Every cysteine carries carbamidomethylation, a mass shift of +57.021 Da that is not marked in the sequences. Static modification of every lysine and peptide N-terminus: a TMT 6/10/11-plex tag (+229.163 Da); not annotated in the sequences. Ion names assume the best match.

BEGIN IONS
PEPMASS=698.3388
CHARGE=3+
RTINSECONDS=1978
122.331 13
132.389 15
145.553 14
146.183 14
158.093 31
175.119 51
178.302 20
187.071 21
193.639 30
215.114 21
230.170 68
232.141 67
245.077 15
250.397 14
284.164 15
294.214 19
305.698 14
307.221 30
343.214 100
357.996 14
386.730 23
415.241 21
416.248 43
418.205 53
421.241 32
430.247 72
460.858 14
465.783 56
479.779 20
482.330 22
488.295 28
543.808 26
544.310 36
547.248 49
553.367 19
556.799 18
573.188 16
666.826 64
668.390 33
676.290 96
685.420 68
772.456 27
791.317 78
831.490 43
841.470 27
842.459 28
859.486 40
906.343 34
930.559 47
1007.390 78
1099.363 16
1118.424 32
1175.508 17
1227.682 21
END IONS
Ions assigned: 158.09 y1-17, 175.12 y1, 187.07 AD internal, 193.64 b1^2+, 215.11 y2-17, 230.17 tag ion, 232.14 y2, 245.08 DE internal, 343.21 b4^2+, 386.73 b5^2+, 418.21 y4, 421.24 b6-18^2+, 430.25 b6^2+, 479.78 b7^2+, 482.33 b2-17, 543.81 b8^2+, 547.25 y5, 553.37 b3-17, 668.39 b4-17, 676.29 y6, 685.42 b4, 772.46 b5, 791.32 y7, 831.49 a6, 841.47 b6-18, 842.46 b6-17, 859.49 b6, 906.34 y8, 1007.39 y9, 1118.42 y10-17
Peptide call: RIADSSVQTDDEEGEGR
Conf.: near certain, 99%
Mods: only the fixed ones | Molecular formula: C80[13C]4H138N25[15N]O36 | Theoretical neutral mass: 2091.9872 Da | Mass error: +3.5 ppm | From protein: Protein bassoon (Bsn, O88737) | Protein positions: 2587-2603 | Protein's organism: Mus musculus | Precursor neutral mass: 2091.995 Da | Order not shown by the fragments: I2-D4, G14-E15

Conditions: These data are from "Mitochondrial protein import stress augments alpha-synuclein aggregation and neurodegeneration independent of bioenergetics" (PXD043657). Sampled organism(s): Mus musculus. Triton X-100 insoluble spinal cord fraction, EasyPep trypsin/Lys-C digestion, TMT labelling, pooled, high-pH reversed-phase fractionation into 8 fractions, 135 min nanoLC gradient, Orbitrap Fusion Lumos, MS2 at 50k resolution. Sample conditions: material: spinal cord, Triton X-100 insoluble fraction; extract: 0.5% Triton X-100 insoluble fraction. Digestion was done with trypsin. Mass spectrometer used: Orbitrap Fusion Lumos.